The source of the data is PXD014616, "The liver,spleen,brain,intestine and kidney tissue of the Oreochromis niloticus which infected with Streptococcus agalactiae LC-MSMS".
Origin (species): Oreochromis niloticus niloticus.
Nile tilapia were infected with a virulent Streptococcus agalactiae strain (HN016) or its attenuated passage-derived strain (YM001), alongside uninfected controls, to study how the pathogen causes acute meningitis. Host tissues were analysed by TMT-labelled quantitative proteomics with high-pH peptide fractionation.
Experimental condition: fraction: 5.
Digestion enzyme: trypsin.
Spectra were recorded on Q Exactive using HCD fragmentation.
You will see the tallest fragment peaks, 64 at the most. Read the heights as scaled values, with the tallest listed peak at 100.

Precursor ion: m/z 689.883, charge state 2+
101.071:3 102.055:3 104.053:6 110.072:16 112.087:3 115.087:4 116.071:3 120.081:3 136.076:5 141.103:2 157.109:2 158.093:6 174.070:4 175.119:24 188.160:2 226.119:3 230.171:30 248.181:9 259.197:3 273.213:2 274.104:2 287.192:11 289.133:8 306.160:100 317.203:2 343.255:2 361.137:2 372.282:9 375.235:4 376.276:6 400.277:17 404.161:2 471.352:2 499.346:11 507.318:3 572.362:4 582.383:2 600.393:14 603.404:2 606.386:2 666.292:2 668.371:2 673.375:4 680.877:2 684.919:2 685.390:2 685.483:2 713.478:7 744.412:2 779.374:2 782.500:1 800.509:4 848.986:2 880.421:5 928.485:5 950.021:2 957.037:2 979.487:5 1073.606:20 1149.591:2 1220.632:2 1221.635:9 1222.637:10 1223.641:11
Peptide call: [TMT6plex]-GIVTLSTGDMR - firm, 99%
Matched intensity: 69%; Bond coverage: 8 of 10; Source protein: Activator 1 subunit 5 (RFC5, I3JWQ7); Residues: 204-214; Protein's organism: Oreochromis niloticus; Measured neutral mass: 1377.751 Da
Ions assigned: 104.05 M immonium; 112.09 R-17 immonium; 157.11 y1-18; 158.09 y1-17; 175.12 y1; 230.17 whole tag; 259.20 a1; 274.10 int. TGD; 287.19 b1; 289.13 y2-17; 306.16 y2; 361.14 int. STGD; 372.28 a2; 400.28 b2; 404.16 y3-17; 471.35 a3; 499.35 b3; 582.38 b4-18; 600.39 b4; 666.29 y6; 680.88 parent-18(2+); 685.48 a5; 713.48 b5; 779.37 y7; 782.50 b6-18; 800.51 b6; 880.42 y8; 979.49 y9; 1073.61 b9